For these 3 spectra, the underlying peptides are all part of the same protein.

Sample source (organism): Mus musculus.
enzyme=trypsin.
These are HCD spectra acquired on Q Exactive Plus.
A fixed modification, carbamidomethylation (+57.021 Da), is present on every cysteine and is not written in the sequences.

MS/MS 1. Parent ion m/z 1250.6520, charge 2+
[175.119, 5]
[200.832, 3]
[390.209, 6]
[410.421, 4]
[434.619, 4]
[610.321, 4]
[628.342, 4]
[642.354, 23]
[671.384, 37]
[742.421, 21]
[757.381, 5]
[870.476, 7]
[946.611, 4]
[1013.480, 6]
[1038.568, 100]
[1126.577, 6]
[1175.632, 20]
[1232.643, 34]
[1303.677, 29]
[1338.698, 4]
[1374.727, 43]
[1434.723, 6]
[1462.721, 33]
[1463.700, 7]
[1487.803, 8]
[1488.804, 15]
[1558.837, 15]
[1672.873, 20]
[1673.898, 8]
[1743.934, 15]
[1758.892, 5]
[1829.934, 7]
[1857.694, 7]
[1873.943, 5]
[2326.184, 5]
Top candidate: VGELTQEANALAAGHPAQAPAINTR
Estimated confidence: confident, 99%
Fragment matches:
1038.568 → y10
1374.727 → y14
671.384 → y6
1232.643 → y12
1462.721 → b15
1303.677 → y13
742.421 → y7
1175.632 → y11
1672.873 → y17
1743.934 → y18
1558.837 → y16
1487.803 → y15
1829.934 → b19
870.476 → y8
1126.577 → b11
1013.480 → b10
390.209 → y3
1758.892 → b18
757.381 → b7
2326.184 → b24
175.119 → y1
610.321 → b6-H2O
628.342 → b6

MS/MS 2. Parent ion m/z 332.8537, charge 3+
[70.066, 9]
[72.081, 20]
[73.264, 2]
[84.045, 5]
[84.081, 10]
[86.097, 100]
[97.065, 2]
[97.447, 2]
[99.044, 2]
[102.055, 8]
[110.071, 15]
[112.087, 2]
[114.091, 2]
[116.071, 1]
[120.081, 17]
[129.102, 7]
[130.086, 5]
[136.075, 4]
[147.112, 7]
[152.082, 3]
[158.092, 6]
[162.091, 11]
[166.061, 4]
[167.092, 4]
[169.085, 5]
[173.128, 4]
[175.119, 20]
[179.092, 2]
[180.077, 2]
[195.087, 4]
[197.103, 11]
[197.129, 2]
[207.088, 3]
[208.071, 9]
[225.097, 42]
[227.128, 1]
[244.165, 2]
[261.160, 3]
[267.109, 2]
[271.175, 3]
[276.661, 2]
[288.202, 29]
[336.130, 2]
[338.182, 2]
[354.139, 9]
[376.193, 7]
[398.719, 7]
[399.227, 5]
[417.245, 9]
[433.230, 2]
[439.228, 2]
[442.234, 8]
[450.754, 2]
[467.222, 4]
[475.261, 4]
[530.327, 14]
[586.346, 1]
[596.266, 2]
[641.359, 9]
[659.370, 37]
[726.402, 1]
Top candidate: LSHELELR
Estimated confidence: confident, 99%
Fragment matches:
86.097 → immonium L/I
225.097 → int(SH)
659.370 → y5
288.202 → y2
175.119 → y1
110.071 → immonium H
530.327 → y4
197.103 → int(SH-CO)
641.359 → y5-H2O
354.139 → int(SHE)
417.245 → y3
102.055 → immonium E
442.234 → y7²⁺
398.719 → y6²⁺
158.092 → y1-NH3
84.045 → immonium E-H2O
173.128 → a2
467.222 → b4
271.175 → y2-NH3
207.088 → int(SH-H2O)
338.182 → b3
267.109 → int(HE)
336.130 → int(SHE-H2O)
439.228 → a4
433.230 → y7-H2O²⁺
112.087 → immonium R-NH3

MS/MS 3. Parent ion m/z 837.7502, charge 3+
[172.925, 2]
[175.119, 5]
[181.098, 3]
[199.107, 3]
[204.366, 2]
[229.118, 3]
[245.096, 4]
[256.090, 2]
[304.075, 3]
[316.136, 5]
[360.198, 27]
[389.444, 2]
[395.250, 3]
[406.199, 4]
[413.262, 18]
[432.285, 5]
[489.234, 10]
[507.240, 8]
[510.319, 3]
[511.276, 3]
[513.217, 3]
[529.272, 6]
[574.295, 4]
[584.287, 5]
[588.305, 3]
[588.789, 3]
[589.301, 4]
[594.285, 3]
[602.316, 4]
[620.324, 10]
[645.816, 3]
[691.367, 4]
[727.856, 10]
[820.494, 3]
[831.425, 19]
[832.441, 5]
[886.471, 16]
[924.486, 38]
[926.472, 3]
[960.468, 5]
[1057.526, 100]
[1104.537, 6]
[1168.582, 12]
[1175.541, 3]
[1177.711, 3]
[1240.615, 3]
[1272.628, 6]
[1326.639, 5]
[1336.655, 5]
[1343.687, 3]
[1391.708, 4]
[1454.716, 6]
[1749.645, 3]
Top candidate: RKQPPTSEPM[Oxidation]ASQPEGSLVDGQR
Estimated confidence: confident, 99%
Fragment matches:
1057.526 → y10
924.486 → b8
360.198 → y3
831.425 → y8
413.262 → b3
1168.582 → b10
727.856 → b13²⁺
1272.628 → y12
529.272 → y10²⁺
1454.716 → b13
175.119 → y1
1326.639 → b12
584.287 → y11-H2O²⁺
960.468 → y9
245.096 → int(PM[Oxidation])
574.295 → y5
511.276 → b9²⁺
395.250 → b3-H2O
199.107 → int(PT)
510.319 → b4
181.098 → int(PT-H2O)

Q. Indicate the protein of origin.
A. Spectrin beta chain (Sptbn2, Q68FG2).